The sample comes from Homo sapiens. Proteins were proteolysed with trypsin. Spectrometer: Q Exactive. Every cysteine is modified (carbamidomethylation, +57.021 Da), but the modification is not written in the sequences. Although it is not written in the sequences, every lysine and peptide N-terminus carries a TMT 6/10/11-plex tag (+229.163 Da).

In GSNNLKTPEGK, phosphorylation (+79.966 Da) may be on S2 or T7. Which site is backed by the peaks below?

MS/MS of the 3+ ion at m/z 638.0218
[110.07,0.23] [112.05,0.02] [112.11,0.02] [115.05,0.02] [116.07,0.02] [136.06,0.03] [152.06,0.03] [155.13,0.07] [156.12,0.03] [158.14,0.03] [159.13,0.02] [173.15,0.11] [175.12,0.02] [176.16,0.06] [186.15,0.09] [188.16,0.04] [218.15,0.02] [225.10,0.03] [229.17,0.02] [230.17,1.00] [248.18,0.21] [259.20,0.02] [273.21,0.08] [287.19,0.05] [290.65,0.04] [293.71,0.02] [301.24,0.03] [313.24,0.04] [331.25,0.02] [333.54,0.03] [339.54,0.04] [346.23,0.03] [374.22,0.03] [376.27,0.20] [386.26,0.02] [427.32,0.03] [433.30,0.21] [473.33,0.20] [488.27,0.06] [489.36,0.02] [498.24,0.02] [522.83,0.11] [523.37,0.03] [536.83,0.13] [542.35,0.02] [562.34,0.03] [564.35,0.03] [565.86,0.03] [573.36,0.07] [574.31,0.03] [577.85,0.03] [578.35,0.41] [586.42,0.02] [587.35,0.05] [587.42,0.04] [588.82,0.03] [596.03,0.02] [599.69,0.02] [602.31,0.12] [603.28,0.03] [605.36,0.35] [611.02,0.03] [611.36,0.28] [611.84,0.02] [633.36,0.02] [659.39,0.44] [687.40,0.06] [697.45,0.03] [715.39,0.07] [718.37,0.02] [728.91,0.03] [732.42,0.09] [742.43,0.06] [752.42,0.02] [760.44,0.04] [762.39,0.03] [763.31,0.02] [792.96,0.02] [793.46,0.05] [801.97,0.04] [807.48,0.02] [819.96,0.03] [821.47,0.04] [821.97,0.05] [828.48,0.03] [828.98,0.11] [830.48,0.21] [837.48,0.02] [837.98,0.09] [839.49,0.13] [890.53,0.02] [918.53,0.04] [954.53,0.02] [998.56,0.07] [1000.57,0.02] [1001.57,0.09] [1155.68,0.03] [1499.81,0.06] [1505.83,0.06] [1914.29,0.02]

The modification must be on T7, not on S2, to fit b6++ at 536.83, b4+ at 602.31 and b5+ at 715.39. The modification is located at T7, i.e. GSNNLKT[Phospho]PEGK.

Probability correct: 99%
Peak annotations: 230.17 is intact tag, 259.20 is a1+, 287.19 is b1+, 346.23 is a2+, 374.22 is b2+, 376.27 is y1+, 433.30 is y2+, 488.27 is b3+, 536.83 is b6++, 562.34 is y3+, 574.31 is a4+, 578.35 is b7-H3PO4++, 602.31 is b4+, 605.36 is parent-H3PO4+++, 659.39 is y4+, 687.40 is a5+, 715.39 is b5+, 742.43 is y5-H3PO4+, 1155.68 is b7-H3PO4+